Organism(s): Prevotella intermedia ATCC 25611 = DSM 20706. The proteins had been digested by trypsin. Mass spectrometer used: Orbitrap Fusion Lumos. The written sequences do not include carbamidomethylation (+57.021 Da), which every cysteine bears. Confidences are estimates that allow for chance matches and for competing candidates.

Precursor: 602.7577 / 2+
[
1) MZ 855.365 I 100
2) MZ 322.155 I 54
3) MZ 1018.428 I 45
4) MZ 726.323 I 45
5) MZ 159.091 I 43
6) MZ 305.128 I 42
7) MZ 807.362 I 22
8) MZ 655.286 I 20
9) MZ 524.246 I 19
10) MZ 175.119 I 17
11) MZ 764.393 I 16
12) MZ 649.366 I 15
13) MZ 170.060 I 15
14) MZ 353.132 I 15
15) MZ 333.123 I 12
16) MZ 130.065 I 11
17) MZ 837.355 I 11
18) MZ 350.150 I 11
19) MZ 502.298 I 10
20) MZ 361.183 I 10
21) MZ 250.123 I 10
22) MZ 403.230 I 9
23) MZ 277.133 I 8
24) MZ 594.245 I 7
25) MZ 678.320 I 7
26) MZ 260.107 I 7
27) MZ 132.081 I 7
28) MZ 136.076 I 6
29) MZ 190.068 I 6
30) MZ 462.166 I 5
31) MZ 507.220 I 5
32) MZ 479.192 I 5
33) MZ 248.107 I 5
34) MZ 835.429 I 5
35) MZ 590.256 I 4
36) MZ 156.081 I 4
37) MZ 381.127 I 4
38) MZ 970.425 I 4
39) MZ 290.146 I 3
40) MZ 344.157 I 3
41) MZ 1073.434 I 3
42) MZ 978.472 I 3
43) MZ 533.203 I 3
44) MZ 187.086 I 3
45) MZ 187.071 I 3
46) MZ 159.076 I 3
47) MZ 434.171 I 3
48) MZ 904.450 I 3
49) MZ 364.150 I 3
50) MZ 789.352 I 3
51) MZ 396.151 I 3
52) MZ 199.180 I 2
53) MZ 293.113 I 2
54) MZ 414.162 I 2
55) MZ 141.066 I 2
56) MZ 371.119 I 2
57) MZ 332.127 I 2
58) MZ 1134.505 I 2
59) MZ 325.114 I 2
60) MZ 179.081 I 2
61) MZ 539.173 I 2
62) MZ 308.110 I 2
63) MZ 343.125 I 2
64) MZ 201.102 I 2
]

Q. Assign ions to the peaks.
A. 855.365 (y7); 322.155 (a2); 1018.428 (y8); 726.323 (y6); 159.091 (Imm-W); 655.286 (y5); 524.246 (y4); 175.119 (y1); 837.355 (y7-H2O); 350.150 (b2); 361.183 (y3); 594.245 (p-NH3++); 136.076 (Imm-Y); 507.220 (y4-NH3); 479.192 (b3); 344.157 (y3-NH3); 187.071 (GE internal); 159.076 (GE-CO internal); 364.150 (YEA internal); 293.113 (YE internal); 332.127 (EAM internal)

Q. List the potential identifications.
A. WYEAMYGER
Confidence: 99%
Not ruled out: none found

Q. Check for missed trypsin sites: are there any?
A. It has none.